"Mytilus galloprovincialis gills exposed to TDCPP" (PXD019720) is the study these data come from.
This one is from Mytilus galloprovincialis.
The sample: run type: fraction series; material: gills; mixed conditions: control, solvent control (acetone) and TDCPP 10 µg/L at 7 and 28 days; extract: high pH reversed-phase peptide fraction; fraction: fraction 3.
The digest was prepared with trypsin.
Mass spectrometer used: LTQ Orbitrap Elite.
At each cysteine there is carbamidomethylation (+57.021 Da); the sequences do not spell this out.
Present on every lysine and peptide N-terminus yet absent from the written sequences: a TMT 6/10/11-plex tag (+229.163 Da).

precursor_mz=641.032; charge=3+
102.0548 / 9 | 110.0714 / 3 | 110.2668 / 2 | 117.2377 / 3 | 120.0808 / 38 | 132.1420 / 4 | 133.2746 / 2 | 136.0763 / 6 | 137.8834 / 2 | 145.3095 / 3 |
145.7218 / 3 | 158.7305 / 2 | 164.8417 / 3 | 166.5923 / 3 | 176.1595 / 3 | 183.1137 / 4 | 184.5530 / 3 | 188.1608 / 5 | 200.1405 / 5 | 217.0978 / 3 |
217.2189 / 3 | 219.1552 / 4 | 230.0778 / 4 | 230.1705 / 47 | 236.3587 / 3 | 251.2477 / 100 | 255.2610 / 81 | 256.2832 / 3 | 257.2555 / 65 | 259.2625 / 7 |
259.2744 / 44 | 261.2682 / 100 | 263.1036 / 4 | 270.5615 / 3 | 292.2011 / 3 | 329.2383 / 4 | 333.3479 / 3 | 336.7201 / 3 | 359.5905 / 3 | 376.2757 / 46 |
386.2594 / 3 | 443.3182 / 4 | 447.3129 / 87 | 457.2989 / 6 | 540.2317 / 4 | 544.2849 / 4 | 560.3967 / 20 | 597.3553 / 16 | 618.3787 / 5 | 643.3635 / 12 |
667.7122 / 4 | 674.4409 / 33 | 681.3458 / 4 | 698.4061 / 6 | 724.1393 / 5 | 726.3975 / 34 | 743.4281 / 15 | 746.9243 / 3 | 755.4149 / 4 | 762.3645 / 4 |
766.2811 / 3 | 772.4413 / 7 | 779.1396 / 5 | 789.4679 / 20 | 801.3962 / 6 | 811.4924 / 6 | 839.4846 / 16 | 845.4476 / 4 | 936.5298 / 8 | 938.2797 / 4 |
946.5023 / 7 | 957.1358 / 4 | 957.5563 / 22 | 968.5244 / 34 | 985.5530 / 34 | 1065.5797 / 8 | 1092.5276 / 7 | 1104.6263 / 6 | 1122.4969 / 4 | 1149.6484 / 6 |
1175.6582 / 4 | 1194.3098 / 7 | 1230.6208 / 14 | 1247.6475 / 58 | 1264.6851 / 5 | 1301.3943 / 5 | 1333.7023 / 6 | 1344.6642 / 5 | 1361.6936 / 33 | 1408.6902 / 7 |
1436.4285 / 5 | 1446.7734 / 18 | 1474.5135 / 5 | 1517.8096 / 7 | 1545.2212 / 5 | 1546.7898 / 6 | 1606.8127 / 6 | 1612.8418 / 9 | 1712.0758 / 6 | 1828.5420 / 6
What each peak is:
102.0548: E immonium
120.0808: F immonium
230.1705: intact tag
329.2383: b1
376.2757: y1
447.3129: y2
560.3967: y3
597.3553: b3-NH3
674.4409: y4
681.3458: b9^2+
726.3975: b4-NH3
743.4281: b4
772.4413: y5-NH3
789.4679: y5
839.4846: b5-NH3
936.5298: y6
957.5563: a6
968.5244: b6-NH3
985.5530: b6
1065.5797: y7
1230.6208: b8-NH3
1247.6475: b8
1333.7023: a9
1344.6642: b9-NH3
1361.6936: b9
Possible sequences:
1) VREEIEFDNLAK | 99%
PTMs: only the fixed ones | Bond coverage: 9 of 11 | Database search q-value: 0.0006 | Protein: Cilia- and flagella-associated protein 43 (MGAL_10B058930, A0A8B6DYY6) | Location: 927-938 | Observed mass: 1920.074 Da